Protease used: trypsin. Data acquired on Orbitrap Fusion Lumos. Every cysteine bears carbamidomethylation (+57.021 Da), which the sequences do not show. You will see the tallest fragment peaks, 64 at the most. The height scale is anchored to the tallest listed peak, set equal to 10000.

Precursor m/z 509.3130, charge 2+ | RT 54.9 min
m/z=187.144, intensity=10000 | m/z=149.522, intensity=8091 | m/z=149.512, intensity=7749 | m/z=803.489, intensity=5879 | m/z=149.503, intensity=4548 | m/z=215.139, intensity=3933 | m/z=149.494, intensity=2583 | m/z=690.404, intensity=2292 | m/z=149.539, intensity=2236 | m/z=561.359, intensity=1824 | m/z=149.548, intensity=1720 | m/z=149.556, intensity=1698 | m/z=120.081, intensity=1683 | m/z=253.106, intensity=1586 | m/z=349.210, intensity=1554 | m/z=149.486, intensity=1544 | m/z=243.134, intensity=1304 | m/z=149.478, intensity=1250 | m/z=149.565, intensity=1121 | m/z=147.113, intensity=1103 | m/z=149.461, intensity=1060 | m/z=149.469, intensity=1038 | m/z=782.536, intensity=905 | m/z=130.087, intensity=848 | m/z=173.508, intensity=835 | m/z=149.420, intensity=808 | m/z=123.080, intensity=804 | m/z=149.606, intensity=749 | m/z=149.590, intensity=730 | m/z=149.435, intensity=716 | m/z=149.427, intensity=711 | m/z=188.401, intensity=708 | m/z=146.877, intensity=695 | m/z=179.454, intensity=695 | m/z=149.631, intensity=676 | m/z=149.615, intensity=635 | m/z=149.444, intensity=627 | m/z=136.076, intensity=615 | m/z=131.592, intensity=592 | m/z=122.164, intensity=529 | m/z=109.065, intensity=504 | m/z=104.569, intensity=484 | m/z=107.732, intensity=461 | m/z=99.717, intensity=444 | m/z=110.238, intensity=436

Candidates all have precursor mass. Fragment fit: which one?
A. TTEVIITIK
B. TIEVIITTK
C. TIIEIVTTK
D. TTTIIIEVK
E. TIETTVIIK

Choose C, TIIEIVTTK. Matched fragment ions of the b and y series: 1 for A, 4 for B, 6 for C, 1 for D and 3 for E.

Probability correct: 0.99
Peak identities:
* 130.087 = y_1-NH3
* 147.113 = y_1
* 187.144 = a_2
* 215.139 = b_2
* 349.210 = y_3
* 561.359 = y_5
* 690.404 = y_6
* 803.489 = y_7